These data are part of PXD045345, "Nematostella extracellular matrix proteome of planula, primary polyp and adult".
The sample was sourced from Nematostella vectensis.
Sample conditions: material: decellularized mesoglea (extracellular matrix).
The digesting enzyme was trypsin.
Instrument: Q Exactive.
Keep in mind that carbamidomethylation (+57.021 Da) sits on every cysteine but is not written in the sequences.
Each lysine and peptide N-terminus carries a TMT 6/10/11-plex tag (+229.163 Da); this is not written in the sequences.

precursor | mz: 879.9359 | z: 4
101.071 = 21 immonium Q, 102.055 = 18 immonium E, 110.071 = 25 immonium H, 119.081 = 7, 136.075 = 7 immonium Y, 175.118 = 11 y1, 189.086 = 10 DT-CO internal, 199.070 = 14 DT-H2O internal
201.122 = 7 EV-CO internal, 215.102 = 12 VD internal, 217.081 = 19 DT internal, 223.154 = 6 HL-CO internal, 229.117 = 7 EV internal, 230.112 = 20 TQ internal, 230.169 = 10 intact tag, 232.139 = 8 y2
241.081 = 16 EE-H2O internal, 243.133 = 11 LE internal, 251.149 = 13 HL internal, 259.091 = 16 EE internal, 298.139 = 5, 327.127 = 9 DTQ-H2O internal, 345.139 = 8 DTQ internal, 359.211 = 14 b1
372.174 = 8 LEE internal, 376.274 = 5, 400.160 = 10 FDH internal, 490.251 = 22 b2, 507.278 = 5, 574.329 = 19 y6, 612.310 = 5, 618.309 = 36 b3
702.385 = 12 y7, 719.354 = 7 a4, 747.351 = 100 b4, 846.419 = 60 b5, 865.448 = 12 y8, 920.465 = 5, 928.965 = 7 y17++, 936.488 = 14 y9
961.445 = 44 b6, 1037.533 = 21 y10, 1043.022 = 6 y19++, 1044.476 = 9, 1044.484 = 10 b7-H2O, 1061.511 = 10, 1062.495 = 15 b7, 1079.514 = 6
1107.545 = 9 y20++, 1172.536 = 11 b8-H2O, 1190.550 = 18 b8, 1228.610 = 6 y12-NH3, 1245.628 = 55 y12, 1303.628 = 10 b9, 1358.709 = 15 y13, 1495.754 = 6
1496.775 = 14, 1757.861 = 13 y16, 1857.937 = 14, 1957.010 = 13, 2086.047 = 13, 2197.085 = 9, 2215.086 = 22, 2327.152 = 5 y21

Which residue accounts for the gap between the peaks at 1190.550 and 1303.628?
Observed 113.078, residue mass 113.084, matched to leucine or isoleucine (L/I).

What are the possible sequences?
EMQEVDTQLEEVVFDHLHATAYQGTALGR
Match confidence: confident
Also possible: n/a